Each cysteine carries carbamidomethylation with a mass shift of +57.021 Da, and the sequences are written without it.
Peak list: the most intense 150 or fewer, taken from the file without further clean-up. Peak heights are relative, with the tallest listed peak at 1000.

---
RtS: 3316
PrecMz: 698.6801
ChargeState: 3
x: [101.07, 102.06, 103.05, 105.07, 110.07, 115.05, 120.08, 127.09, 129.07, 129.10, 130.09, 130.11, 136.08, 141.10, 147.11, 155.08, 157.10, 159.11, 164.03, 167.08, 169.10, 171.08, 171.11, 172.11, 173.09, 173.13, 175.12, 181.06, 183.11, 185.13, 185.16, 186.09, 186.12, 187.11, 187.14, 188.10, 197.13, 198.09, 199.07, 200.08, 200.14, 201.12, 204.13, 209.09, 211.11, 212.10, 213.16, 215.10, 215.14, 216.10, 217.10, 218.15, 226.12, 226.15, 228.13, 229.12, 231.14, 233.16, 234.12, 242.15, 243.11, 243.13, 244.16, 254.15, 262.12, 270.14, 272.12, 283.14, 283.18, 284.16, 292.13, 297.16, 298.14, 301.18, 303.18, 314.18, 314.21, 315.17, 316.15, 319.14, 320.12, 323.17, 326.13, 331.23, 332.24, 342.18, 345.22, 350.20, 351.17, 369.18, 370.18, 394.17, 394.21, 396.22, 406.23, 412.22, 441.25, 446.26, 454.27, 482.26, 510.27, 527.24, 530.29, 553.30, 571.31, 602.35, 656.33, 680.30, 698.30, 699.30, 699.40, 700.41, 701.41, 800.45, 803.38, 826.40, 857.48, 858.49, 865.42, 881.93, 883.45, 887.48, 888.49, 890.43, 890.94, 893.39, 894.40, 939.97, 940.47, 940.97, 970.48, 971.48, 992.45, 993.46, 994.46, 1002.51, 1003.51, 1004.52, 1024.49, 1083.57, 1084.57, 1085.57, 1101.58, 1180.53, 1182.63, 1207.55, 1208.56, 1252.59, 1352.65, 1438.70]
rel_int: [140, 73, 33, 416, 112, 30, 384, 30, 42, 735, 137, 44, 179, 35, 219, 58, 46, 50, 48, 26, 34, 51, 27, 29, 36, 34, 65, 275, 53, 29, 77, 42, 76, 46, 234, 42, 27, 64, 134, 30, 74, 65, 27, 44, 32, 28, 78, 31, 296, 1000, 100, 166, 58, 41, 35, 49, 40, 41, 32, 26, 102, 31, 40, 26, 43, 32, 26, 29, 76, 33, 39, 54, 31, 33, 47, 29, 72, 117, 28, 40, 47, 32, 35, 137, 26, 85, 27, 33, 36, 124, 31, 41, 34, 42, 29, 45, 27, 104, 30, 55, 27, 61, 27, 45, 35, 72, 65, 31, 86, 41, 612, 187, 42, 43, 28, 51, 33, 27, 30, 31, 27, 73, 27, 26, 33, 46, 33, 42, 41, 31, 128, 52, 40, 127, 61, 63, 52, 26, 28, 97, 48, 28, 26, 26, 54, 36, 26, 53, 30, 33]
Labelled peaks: y_1 at 147.11 | y_2 at 218.15 | y_3 at 331.23 | y_4 at 446.26 | y_6 at 602.35 | y_7 2+ at 350.20 | y_8 at 800.45 | y_9 at 887.48 | y_10 at 1002.51 | y_11 at 1101.58 | y_12 at 1252.59 | y_14 at 1438.70 | y_18 2+ at 890.43 | y_19 2+ at 939.97 | b_2 at 216.10 | b_3 at 315.17 | b_7 at 656.33 | b_10 at 993.46 | b_12 at 1207.55 | y_1-H2O at 129.10 | y_1-NH3 at 130.09 | y_2-H2O at 200.14 | y_2-NH3 at 201.12 | y_3-NH3 at 314.21 | y_11-H2O at 1083.57 | y_18-NH3 2+ at 881.93 | b_2-H2O at 198.09 | b_2-NH3 at 199.07 | b_3-H2O at 297.16 | b_3-NH3 at 298.14 | a_2 at 188.10 | int(GGQ) at 243.11 | int(PGV) at 254.15 | int(GVD) at 272.12 | int(QVGG) at 342.18 | int(PGVD) at 369.18 | int(PGVDL) at 482.26 | int(PGVDLA) at 553.30 | imm(Q) at 101.07 | y_1-H2O iso1 at 130.11 | b_2 iso1 at 217.10 | y_3 iso1 at 332.24 | int(PGVD) iso1 at 370.18 | y_9 iso1 at 888.49 | y_18 2+ iso1 at 890.94 | y_19 2+ iso1 at 940.47 | y_19 2+ iso2 at 940.97 | b_10 iso1 at 994.46 | y_10 iso1 at 1003.51 | y_10 iso2 at 1004.52 | y_11-H2O iso1 at 1084.57 | y_11-H2O iso2 at 1085.57 | b_12 iso1 at 1208.56
ID: SQVGGQVSVEVDSTPGVDLAK, carrying a sodium ion in place of a proton (+21.982 Da) at an undetermined site
How sure: probable, 90%

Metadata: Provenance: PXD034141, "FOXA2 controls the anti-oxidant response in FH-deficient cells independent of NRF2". The sample derives from Mus musculus. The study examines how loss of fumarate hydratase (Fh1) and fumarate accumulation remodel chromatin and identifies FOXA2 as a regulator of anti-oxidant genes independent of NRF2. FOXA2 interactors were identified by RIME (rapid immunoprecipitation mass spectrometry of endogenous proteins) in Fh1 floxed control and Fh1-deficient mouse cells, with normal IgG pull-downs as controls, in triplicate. Recorded for this sample: strain: Fh1-/- clone 1 cell line; material: cells; genotype: Fh1 knockout; time: 48 hours culture; extract: RIME immunoprecipitation, on-bead tryptic digest. Proteins were proteolysed with trypsin. Note that the data were acquired on Q Exactive HF with HCD fragmentation.